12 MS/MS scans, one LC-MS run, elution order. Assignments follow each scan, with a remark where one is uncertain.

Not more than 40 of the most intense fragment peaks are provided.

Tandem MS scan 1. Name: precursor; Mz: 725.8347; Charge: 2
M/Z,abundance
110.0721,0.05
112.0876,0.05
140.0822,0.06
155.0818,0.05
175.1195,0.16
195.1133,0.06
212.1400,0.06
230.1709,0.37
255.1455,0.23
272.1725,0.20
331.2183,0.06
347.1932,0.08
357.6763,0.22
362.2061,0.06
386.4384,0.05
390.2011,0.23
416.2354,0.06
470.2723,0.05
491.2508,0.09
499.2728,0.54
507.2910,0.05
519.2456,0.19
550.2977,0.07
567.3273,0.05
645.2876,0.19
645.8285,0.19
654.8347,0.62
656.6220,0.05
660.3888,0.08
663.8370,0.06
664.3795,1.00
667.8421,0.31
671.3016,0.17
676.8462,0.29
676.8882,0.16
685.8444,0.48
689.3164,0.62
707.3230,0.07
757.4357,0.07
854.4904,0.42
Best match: (tmt)-C(cam)ETS(ph)PPPTPR [90%] / (tmt)-C(cam)ET(ph)SPPPTPR [10%]
These differ only in where the modification sits.
Backbone bonds with an ion: 7 of 9
Species: Mus musculus
Neutral mass: 1449.655 Da
Ions assigned for the leading candidate:
112.0876	immonium R-NH3
175.1195	y1
195.1133	int(PP)
230.1709	tag ion
255.1455	y2-NH3
272.1725	y2
362.2061	a1
390.2011	b1
470.2723	y4
491.2508	a2
519.2456	b2
550.2977	y5-NH3
567.3273	y5
664.3795	y6
676.8462	precursor-H3PO4++
689.3164	b4-H3PO4

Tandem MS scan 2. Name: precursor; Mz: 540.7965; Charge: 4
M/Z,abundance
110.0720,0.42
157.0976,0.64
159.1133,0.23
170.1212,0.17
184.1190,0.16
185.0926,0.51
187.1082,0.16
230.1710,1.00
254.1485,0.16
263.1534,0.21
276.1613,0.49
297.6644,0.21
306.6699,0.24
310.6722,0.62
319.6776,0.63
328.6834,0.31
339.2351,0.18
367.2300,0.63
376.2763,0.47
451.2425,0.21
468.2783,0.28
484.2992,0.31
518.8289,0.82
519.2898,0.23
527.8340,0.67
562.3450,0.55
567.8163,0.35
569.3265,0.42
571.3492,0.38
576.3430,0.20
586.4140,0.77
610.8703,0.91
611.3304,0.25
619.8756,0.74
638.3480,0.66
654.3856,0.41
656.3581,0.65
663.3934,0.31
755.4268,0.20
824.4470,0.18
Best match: (tmt)-HTTSVSPSPAGRS(ph)PLK(tmt) [95%]
Backbone bonds with an ion: 10 of 15
Species: Mus musculus
Neutral mass: 2159.157 Da
Ions assigned:
110.0720	immonium H
157.0976	int(SP-CO)
159.1133	int(SV-CO)
184.1190	b1++
185.0926	int(SP)
187.1082	int(SV)
230.1710	tag ion
276.1613	b3-H2O++
319.6776	b4-H2O++
328.6834	b4++
339.2351	a1
367.2300	b1
376.2763	y1
468.2783	b2
518.8289	y8-H3PO4++
519.2898	y7++
562.3450	y9-H3PO4++
567.8163	y8++
569.3265	b3
586.4140	y3
610.8703	y10-H3PO4++
611.3304	y9++
638.3480	b4-H2O
654.3856	y11-H3PO4++
656.3581	b4
755.4268	b5
824.4470	b6-H2O

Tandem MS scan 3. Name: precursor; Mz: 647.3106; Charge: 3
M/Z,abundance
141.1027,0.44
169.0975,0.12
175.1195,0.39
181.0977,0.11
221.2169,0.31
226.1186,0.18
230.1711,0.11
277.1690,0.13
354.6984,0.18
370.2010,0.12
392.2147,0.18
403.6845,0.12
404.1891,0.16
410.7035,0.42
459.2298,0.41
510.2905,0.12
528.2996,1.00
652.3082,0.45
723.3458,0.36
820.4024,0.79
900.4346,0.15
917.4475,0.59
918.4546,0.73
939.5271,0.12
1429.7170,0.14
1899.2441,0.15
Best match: (tmt)-NTT(ph)PTGAAPPAGMTSTR [65%] / (tmt)-NT(ph)TPTGAAPPAGMTSTR [20%] / something unlisted [15%]
These differ only in where the modification sits.
Species: Mus musculus
Neutral mass: 1938.910 Da
Ions assigned for the leading candidate:
141.1027	int(AP-CO)
169.0975	int(AP)
175.1195	y1
226.1186	int(PAG)
230.1711	tag ion
410.7035	y8++
459.2298	y9++
528.2996	b3-H3PO4
652.3082	y6
723.3458	y7
820.4024	y8
900.4346	y9-NH3
917.4475	y9

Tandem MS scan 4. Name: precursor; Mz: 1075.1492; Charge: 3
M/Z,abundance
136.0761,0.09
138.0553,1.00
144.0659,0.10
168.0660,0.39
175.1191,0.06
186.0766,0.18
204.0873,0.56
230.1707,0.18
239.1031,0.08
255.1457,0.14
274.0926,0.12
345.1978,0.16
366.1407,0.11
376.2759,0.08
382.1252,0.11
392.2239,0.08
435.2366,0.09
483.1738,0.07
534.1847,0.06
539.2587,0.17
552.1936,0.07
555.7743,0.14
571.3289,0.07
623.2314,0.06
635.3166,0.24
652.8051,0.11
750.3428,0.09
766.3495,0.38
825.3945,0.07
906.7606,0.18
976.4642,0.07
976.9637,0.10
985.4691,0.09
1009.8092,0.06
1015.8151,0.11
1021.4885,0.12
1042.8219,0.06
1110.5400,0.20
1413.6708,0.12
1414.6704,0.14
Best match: (tmt)-DPGGRGEPDPERSS(ph)PPM(ox)LSADDAEYPR [20%] / (tmt)-DPGGRGEPDPERSSPPM(ox)LS(ph)ADDAEYPR [20%] / (tmt)-DPGGRGEPDPERS(ph)SPPM(ox)LSADDAEYPR [15%] / something unlisted [45%]
These differ only in where the modification sits.
Neutral mass: 3222.426 Da
Ions assigned for the leading candidate:
136.0761	immonium Y
175.1191	y1
230.1707	tag ion
255.1457	y2-NH3
345.1978	b1
435.2366	y3
555.7743	b9++
635.3166	y5
750.3428	y6
1110.5400	b9
1413.6708	y13-CH4SO
1414.6704	y13-CH4SO 13C

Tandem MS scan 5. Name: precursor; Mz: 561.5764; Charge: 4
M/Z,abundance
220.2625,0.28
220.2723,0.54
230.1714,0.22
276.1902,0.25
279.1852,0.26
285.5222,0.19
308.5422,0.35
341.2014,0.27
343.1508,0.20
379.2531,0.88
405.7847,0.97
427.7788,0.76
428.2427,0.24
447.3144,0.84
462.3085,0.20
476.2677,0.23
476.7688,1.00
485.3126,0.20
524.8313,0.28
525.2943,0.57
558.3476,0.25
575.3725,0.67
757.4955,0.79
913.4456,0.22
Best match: (tmt)-SK(tmt)T(ph)PPPPPQTVQAK(tmt) [70%] / (tmt)-S(ph)K(tmt)TPPPPPQTVQAK(tmt) [20%]
These differ only in where the modification sits.
Species: Mus musculus
Neutral mass: 2242.276 Da
Ions assigned for the leading candidate:
230.1714	tag ion
379.2531	b3-H3PO4++
427.7788	b4-H3PO4++
428.2427	b3++
447.3144	y2
476.7688	b4++
524.8313	b6-H3PO4++
525.2943	b5++
558.3476	y3-NH3
575.3725	y3
757.4955	b3-H3PO4

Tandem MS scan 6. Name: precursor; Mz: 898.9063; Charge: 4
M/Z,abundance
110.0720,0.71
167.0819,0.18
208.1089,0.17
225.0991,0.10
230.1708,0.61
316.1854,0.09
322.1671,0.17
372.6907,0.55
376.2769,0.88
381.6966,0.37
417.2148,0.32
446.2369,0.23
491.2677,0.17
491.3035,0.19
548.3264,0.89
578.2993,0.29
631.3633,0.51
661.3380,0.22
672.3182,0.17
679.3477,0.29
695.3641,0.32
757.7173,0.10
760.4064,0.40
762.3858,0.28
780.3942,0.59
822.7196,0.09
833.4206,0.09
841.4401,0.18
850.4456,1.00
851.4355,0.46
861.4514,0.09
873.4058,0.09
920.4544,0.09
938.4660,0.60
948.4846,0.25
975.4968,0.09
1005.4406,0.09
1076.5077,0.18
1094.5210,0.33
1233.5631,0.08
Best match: (tmt)-SSSSTTASSS(ph)PSTVVHSAHSEAADSTEM(ox)GDK(tmt) [60%] / (tmt)-SSSSTTASS(ph)SPSTVVHSAHSEAADSTEM(ox)GDK(tmt) [5%] / (tmt)-SSSSTTASSSPS(ph)TVVHSAHSEAADSTEM(ox)GDK(tmt) [5%] / something unlisted [30%]
These differ only in where the modification sits.
Neutral mass: 3591.596 Da
Ions assigned for the leading candidate:
110.0720	immonium H
225.0991	int(HS)
230.1708	tag ion
376.2769	y1
491.2677	b3
491.3035	y2
548.3264	y3
578.2993	b4
631.3633	y4-CH4SO
661.3380	b5-H2O
679.3477	b5
695.3641	y4
760.4064	y5-CH4SO
762.3858	b6-H2O
780.3942	b6
833.4206	b7-H2O
851.4355	b7
861.4514	y6-CH4SO
920.4544	b8-H2O
938.4660	b8
948.4846	y7-CH4SO
1094.5210	b10-H3PO4
1233.5631	b23++

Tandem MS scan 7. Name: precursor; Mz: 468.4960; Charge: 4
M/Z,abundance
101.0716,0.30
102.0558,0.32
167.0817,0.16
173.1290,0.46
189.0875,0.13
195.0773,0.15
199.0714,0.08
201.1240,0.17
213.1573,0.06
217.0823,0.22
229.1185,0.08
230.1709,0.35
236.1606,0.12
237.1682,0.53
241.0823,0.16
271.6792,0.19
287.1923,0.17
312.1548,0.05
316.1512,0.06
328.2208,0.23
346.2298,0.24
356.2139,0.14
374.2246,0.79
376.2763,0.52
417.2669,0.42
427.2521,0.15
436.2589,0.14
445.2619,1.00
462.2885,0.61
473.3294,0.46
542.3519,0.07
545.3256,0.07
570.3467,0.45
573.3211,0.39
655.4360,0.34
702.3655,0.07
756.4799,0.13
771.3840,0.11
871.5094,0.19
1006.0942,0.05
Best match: (tmt)-GSAQESLDTIS(ph)PK(tmt) [99%]
Backbone bonds with an ion: 7 of 12
Species: Mus musculus
Neutral mass: 1869.955 Da
Ions assigned:
101.0716	immonium Q
102.0558	immonium E
173.1290	int(SL-CO)
189.0875	int(ES-CO)
199.0714	int(ES-H2O)
201.1240	int(SL)
217.0823	int(ES)
229.1185	int(LD)
230.1709	tag ion
237.1682	y2++
271.6792	y3-H3PO4++
287.1923	b1
312.1548	y3-NH3++
316.1512	int(SLD)
328.2208	y4-H3PO4++
346.2298	a2
356.2139	b2-H2O
374.2246	b2
376.2763	y1
417.2669	a3
427.2521	b3-H2O
436.2589	y6-H3PO4++
445.2619	b3
473.3294	y2
542.3519	y3-H3PO4
545.3256	a4
573.3211	b4
655.4360	y4-H3PO4
702.3655	b5
756.4799	y5-H3PO4
771.3840	b6-H2O
871.5094	y6-H3PO4

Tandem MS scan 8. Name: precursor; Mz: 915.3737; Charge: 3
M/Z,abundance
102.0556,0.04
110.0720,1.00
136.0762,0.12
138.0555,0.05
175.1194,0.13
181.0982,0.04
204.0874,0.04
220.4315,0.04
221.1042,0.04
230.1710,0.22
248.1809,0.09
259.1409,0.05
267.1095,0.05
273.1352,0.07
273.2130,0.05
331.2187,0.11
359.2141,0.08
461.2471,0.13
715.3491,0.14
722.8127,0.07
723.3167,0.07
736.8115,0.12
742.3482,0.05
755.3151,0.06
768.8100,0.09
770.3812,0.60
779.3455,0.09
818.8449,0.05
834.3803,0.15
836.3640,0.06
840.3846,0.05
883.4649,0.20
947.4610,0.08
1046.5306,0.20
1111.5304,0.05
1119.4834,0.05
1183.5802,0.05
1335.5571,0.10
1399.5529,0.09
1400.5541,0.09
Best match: (tmt)-EM(ox)GTDGYSDS(ph)EHYLPM(ox)EGQTR [70%] / (tmt)-EM(ox)GTDGYS(ph)DSEHYLPM(ox)EGQTR [20%]
These differ only in where the modification sits.
Neutral mass: 2743.099 Da
Ions assigned for the leading candidate:
102.0556	immonium E
110.0720	immonium H
136.0762	immonium Y
175.1194	y1
230.1710	tag ion
259.1409	y2-NH3
267.1095	int(EH)
331.2187	a1
359.2141	b1
461.2471	y4
715.3491	b5-CH4SO
768.8100	b12-H3PO4++
770.3812	y7-CH4SO
779.3455	b5
834.3803	y7
836.3640	b6
883.4649	y8-CH4SO
947.4610	y8
1046.5306	y9-CH4SO
1183.5802	y10-CH4SO
1399.5529	b11-H3PO4
1400.5541	b11-H3PO4 13C

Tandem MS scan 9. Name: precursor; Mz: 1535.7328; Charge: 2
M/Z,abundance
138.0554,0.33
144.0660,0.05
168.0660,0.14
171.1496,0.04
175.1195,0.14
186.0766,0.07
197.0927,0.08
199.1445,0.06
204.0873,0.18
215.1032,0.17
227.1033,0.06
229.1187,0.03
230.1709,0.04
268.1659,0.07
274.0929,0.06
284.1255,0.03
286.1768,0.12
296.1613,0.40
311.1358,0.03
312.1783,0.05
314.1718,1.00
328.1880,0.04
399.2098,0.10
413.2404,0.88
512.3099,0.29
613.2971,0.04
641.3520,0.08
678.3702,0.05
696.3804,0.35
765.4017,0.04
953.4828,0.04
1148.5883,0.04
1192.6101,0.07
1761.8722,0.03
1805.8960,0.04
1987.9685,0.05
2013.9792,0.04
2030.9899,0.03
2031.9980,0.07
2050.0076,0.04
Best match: (ac)-ATVVVEATEPEPSGSIGNPAASTS(ph)PSLSHR [85%] / something unlisted [15%]
Backbone bonds with an ion: 9 of 29
Species: Mus musculus
Neutral mass: 3069.451 Da
Ions assigned:
171.1496	int(VV-CO)
175.1195	y1
197.0927	b2-H2O
199.1445	int(VV)
215.1032	b2
227.1033	int(EP)
229.1187	int(VE)
286.1768	a3
296.1613	b3-H2O
312.1783	y2
314.1718	b3
328.1880	int(VVE)
399.2098	y3
413.2404	b4
512.3099	b5
641.3520	b6
678.3702	y6-H2O
696.3804	y6
765.4017	y7-H3PO4
953.4828	y9-H3PO4
1192.6101	y12-H3PO4
2030.9899	y21-H3PO4
2031.9980	y21-H3PO4 13C

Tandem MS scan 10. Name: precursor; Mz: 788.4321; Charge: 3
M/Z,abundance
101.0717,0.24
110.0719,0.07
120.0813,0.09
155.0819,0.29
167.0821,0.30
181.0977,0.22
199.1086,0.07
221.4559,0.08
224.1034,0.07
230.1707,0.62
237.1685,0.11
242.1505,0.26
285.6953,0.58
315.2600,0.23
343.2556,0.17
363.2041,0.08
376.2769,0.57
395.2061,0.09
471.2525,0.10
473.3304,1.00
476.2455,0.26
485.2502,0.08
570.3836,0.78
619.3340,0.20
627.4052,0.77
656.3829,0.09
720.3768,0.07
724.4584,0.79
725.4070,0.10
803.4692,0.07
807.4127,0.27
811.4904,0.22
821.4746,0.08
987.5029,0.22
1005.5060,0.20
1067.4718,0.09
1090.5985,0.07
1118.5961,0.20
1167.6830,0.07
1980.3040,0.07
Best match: (tmt)-IM(ox)ETSPTLLQIS(ph)PGPPK(tmt) [70%] / (tmt)-IM(ox)ETS(ph)PTLLQISPGPPK(tmt) [25%]
These differ only in where the modification sits.
Species: Mus musculus
Neutral mass: 2362.274 Da
Ions assigned for the leading candidate:
101.0717	immonium Q
155.0819	int(PG)
181.0977	int(PT-H2O)
199.1086	int(PT)
230.1707	tag ion
237.1685	y2++
242.1505	int(LQ)
285.6953	y3++
315.2600	a1
343.2556	b1
376.2769	y1
473.3304	y2
570.3836	y3
619.3340	b3
627.4052	y4
656.3829	b4-CH4SO
720.3768	b4
724.4584	y5
807.4127	b5
987.5029	b7-H2O
1090.5985	a8
1118.5961	b8
1167.6830	b9-CH4SO

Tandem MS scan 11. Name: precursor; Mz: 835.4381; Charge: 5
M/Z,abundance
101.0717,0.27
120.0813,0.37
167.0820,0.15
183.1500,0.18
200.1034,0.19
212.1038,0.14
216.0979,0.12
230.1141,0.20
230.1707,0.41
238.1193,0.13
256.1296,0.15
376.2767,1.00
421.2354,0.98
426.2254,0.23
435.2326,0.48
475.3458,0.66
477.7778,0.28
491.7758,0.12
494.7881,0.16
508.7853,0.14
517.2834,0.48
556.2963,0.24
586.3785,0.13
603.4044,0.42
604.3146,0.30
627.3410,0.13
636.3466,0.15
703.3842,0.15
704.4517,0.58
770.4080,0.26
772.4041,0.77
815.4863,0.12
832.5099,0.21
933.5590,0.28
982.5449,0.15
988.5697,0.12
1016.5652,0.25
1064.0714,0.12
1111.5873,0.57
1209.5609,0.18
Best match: (tmt)-TADSVS(ph)PLEPPTK(tmt)DTFPSAFASGAAQQTQTQVK(tmt) [90%]
Backbone bonds with an ion: 10 of 32
Species: Mus musculus
Neutral mass: 4172.154 Da
Ions assigned:
101.0717	immonium Q
120.0813	immonium F
200.1034	int(AQ)
212.1038	int(QT-H2O)
216.0979	int(ASG)
230.1141	int(QT)
230.1707	tag ion
238.1193	int(PSA-H2O)
256.1296	int(PSA)
376.2767	y1
475.3458	y2
517.2834	b3
586.3785	y3-NH3
603.4044	y3
604.3146	b4
703.3842	b5
704.4517	y4
772.4041	b6-H3PO4
815.4863	y5-NH3
832.5099	y5
933.5590	y6
982.5449	b8-H3PO4
1064.0714	b16-H3PO4++
1111.5873	b9-H3PO4
1209.5609	b9

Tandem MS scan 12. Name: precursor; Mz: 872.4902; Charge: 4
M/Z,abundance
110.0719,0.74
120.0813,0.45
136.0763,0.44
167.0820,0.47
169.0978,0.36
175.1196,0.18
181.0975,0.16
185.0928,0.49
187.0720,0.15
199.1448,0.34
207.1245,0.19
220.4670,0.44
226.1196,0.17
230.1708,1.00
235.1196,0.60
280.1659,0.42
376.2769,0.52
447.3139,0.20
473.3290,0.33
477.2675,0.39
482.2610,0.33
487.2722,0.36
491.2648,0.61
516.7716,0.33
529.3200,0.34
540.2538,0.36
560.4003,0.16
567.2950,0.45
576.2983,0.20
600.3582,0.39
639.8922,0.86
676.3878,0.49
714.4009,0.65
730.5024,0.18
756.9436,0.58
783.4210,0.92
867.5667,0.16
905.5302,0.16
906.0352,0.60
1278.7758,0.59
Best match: (tmt)-QEINS(ph)PTSTVVVIPSIPHPSLNHGLLAK(tmt) [90%]
Backbone bonds with an ion: 11 of 27
Species: Mus musculus
Neutral mass: 3485.932 Da
Ions assigned:
110.0719	immonium H
230.1708	tag ion
376.2769	y1
447.3139	y2
487.2722	b2
560.4003	y3
600.3582	b3
639.8922	y10++
714.4009	b4
730.5024	y5
756.9436	y12++
783.4210	b5-H3PO4
867.5667	y6
905.5302	y15++
1278.7758	y10

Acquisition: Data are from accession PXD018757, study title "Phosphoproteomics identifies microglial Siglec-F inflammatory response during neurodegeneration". The sample comes from Mus musculus. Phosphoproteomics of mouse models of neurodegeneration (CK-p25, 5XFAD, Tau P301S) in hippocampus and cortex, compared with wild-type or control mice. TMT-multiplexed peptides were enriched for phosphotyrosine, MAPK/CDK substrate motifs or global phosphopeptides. Recorded for this sample: method: TMT labelled, phosphopeptide enrichment, LC-MS/MS. The protease used was trypsin. Precursor fragmentation: HCD.